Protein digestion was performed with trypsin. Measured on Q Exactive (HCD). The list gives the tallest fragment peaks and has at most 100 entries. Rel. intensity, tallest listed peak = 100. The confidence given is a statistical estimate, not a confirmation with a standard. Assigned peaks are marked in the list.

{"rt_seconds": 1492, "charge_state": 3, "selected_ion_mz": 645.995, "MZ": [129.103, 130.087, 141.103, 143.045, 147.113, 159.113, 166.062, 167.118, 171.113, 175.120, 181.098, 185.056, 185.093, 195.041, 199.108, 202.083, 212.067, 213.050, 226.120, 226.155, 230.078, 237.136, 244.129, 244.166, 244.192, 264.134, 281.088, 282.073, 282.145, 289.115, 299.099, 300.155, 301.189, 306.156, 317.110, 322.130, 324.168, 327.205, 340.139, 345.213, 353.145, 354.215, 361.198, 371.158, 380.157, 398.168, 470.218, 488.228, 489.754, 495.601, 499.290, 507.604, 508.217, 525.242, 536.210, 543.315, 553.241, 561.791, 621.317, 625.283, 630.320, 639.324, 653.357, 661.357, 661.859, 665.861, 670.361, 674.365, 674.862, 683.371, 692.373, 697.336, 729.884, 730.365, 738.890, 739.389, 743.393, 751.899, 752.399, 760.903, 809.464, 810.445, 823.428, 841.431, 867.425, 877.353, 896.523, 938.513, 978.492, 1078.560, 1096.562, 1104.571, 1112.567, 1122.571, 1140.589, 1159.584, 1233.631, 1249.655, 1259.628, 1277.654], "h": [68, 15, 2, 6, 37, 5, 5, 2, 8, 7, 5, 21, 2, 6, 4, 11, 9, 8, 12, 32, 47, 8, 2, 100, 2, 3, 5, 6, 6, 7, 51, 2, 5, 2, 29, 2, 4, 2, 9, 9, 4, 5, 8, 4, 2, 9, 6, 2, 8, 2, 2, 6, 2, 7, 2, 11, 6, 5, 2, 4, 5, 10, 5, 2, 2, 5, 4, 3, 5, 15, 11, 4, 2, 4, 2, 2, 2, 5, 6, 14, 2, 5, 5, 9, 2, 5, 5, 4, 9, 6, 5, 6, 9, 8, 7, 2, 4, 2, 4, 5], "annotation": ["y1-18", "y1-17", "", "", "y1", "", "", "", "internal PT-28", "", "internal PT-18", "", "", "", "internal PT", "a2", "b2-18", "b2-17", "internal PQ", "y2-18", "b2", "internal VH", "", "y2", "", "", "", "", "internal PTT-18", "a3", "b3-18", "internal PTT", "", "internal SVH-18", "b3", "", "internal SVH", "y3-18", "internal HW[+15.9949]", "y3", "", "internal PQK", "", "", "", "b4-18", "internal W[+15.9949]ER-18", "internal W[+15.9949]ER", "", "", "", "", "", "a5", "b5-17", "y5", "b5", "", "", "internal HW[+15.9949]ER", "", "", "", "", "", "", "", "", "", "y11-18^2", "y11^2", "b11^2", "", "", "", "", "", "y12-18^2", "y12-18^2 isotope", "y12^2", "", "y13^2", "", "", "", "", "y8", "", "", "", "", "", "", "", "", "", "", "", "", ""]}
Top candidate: DNSVHW[+15.9949]ERPQKPTTPK (70%)
Observed mass: 1934.963 Da